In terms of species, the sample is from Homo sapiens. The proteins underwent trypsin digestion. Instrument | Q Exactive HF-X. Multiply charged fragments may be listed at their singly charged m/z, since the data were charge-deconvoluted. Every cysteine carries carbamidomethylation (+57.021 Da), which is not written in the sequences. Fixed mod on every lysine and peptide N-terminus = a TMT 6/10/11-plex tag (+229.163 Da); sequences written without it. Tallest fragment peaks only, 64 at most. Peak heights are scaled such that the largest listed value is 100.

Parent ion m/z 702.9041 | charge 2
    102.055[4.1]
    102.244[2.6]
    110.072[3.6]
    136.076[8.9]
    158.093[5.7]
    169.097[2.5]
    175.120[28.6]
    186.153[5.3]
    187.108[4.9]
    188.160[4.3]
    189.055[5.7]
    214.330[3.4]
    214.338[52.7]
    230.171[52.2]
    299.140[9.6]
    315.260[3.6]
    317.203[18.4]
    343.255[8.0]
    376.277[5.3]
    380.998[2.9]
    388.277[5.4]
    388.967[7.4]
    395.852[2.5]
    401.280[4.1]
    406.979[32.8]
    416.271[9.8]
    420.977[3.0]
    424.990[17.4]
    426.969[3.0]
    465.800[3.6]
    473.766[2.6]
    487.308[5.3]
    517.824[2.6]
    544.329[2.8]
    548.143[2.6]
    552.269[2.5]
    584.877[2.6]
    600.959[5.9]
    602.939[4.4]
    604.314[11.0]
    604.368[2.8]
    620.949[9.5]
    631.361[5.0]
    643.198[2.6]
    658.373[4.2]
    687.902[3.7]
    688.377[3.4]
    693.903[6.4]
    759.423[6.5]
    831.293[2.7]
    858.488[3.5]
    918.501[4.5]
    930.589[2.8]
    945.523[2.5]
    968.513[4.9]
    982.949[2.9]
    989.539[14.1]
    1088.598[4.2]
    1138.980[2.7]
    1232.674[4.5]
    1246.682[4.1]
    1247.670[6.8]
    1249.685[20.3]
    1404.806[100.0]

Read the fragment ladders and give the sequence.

Precursor (2+) at m/z 702.9041: neutral mass 1403.794 Da.

Stepping through the y ions from the C-terminus, beginning from water plus a proton (19.018):
y1 175.120: +156.102 = R
y(n) 918.501: +743.381 = an open gap
y(n) 989.539: +71.038 = A
y(n) 1088.598: +99.059 = V
Interval from the last y ion to the full peptide (MH+): 316.20 = S with the terminal +229.16

b ladder (N-terminus first), start = proton (1.007):
b1 317.203: +316.196 = S with the terminal +229.16
b2 416.271: +99.068 = V
b3 487.308: +71.037 = A
b4 544.329: +57.021 = G
b(n) 658.373: +114.044 = perhaps N, or G + G
b(n) 759.423: +101.050 = T
b(n) 858.488: +99.065 = V
b(n) 945.523: +87.035 = S

The complement of y 175.120 lies 285.17 from b 945.523: a gap consistent with V + W

So far the sequence reads SVAG<114.044>TVS<285.17>R, with masses in place of the unread parts.

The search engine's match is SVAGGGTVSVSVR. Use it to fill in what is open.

GG accounts for the 114.044 gap (calc. 114.043).
VSV accounts for the 285.17 gap (calc. 285.169).
Its calculated mass is 1403.794 Da, and the precursor gives 1403.794.

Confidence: high, 99%
Fragment matches: [(158.09, "y1-NH3"), (175.12, "y1"), (230.17, "tag ion"), (317.20, "b1"), (388.28, "a2"), (416.27, "b2"), (487.31, "b3"), (544.33, "b4"), (658.37, "b6"), (693.90, "precursor-H2O++"), (759.42, "b7"), (858.49, "b8"), (918.50, "y10"), (945.52, "b9"), (989.54, "y11"), (1088.60, "y12"), (1404.81, "precursor")]